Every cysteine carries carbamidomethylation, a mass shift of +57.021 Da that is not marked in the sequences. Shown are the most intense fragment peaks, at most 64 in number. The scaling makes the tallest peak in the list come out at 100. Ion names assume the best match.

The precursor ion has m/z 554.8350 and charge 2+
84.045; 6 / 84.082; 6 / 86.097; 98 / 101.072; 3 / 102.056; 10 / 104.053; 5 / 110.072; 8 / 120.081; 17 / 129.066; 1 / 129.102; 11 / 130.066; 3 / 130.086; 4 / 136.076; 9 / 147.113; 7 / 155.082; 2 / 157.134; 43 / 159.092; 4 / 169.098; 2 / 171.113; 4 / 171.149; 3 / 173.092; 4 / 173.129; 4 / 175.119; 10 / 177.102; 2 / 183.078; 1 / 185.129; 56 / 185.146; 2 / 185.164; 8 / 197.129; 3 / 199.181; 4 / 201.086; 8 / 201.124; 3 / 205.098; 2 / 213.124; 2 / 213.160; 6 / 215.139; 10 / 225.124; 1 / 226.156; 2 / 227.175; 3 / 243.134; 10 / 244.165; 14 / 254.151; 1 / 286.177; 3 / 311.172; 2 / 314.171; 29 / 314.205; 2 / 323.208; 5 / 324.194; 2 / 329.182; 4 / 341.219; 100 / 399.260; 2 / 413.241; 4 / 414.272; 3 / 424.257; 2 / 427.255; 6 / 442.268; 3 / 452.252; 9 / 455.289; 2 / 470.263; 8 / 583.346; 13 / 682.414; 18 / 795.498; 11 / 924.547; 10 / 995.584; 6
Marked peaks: 84.045 [Imm-E-H2O], 84.082 [Imm-K-NH3], 86.097 [Imm-L/I], 102.056 [Imm-E], 129.102 [y1-H2O], 130.086 [y1-NH3], 147.113 [y1], 157.134 [a2], 173.092 [internal AE-CO], 183.078 [internal AE-H2O], 185.129 [b2], 185.164 [internal LV-CO], 201.086 [internal AE], 213.160 [internal LV], 215.139 [internal EL-CO], 225.124 [internal EL-H2O], 226.156 [y2-H2O], 243.134 [internal EL], 244.165 [y2], 286.177 [a3], 314.171 [b3], 323.208 [y3-H2O], 324.194 [y3-NH3], 341.219 [y3], 399.260 [a4], 413.241 [internal AELV], 427.255 [b4], 452.252 [y4-H2O], 455.289 [internal ELVI], 470.263 [y4], 583.346 [y5], 682.414 [y6], 795.498 [y7], 924.547 [y8], 995.584 [y9]
Hits: {"LAELVIEPPK": "near certain"}
Chemical formula: C52H89N11O15 | Calculated monoisotopic mass: 1107.6540 Da | Precursor mass error: +1.3 ppm | Organism: Paracoccus denitrificans | Order not fixed by the main ion series: none

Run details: The sample was obtained from Paracoccus denitrificans PD1222. Recorded for this sample: strain: PD1222; material: cells; time: mid-exponential phase; extract: SDS lysate, tryptic peptides (SP3). Proteins were cut into peptides with trypsin. Measurements were performed with Q Exactive as the instrument.